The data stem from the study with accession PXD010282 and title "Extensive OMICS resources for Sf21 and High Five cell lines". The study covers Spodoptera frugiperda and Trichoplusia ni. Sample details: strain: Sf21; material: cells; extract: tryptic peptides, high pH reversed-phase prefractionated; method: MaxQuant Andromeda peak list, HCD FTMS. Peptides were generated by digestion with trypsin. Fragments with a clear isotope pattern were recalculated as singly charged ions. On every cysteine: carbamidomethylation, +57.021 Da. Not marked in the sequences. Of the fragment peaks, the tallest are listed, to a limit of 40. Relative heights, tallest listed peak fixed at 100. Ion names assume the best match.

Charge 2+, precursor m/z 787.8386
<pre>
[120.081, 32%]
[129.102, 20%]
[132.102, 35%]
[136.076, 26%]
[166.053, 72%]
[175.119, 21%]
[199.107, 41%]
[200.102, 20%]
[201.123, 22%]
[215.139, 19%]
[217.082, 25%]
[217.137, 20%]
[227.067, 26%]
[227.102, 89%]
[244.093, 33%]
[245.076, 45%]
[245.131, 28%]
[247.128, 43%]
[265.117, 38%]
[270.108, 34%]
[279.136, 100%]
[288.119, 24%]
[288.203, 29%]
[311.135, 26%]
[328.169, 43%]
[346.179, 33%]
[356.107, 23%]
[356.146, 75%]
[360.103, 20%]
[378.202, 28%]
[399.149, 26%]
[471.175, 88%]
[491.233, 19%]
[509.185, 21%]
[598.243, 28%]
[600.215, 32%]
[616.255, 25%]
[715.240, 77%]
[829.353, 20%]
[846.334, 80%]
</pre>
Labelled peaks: 132.102 = y1; 247.128 = y2; 311.135 = b3-H2O; 598.243 = b6-H2O; 616.255 = b6; 846.334 = y7
Candidate: EAQDTALPEEDEDL - high
Modifications: none | Elemental formula: C64H99N15O31 | Share of listed intensity explained: 16% | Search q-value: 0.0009 | Protein match: GTP-binding nuclear protein (RAN, A0A0S2MU10) | Residues: 200-213 | Protein's organism: Spodoptera frugiperda | Precursor neutral mass: 1573.663 Da